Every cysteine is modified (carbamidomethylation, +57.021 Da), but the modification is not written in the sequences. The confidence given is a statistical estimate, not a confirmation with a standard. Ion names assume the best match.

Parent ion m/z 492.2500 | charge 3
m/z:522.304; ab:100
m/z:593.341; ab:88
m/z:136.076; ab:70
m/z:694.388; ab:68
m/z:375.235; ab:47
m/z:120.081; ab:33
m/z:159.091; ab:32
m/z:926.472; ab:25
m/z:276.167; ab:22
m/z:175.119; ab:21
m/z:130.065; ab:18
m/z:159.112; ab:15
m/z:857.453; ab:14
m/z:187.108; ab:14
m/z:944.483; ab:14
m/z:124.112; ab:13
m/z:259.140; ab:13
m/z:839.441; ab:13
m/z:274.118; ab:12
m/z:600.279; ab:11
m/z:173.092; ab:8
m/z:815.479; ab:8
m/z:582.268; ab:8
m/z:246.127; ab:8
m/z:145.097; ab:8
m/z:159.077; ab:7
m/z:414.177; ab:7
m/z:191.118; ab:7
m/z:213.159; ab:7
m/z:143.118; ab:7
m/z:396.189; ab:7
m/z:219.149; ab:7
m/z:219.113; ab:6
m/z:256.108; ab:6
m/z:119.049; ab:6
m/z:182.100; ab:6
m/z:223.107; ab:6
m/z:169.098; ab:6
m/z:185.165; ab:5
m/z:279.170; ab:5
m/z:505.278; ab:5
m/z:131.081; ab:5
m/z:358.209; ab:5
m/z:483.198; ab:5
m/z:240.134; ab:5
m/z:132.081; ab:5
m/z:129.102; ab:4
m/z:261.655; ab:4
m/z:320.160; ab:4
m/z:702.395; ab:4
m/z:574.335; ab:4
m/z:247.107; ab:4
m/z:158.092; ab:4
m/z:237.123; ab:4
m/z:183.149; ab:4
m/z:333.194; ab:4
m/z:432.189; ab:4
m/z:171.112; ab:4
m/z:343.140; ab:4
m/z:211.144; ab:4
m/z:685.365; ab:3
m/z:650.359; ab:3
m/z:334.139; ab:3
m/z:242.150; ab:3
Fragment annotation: 120.081 is imm. F; 131.081 is SA-CO internal; 136.076 is imm. Y; 145.097 is TA-CO internal; 158.092 is y1-NH3+; 159.077 is SA internal; 159.091 is imm. W; 159.112 is a2+; 169.098 is b2-H2O+; 173.092 is TA internal; 175.119 is y1+; 187.108 is b2+; 191.118 is AF-CO internal; 219.113 is AF internal; 240.134 is b3-H2O+; 256.108 is SW-H2O internal; 259.140 is y2-NH3+; 261.655 is y4++; 274.118 is SW internal; 276.167 is y2+; 320.160 is TAF internal; 358.209 is y3-NH3+; 375.235 is y3+; 432.189 is SASW internal; 505.278 is y4-NH3+; 522.304 is y4+; 593.341 is y5+; 600.279 is b6-H2O+; 694.388 is y6+; 839.441 is y7-H2O+; 857.453 is y7+; 926.472 is y8-H2O+; 944.483 is y8+
ID: VSASWSYTAFVTR
Match probability: 0.99
Mods: none | Elemental formula: C68H99N17O20 | Mass error: +2.0 ppm | Backbone bonds with an ion: 9 of 12 | Protein match: RCC1 domain-containing protein 1 (RCCD1, A6NED2) | Organism: Homo sapiens | Neutral mass: 1473.728 Da

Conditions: The sample was sourced from Homo sapiens. The digestion used trypsin. Precursor fragmentation: HCD.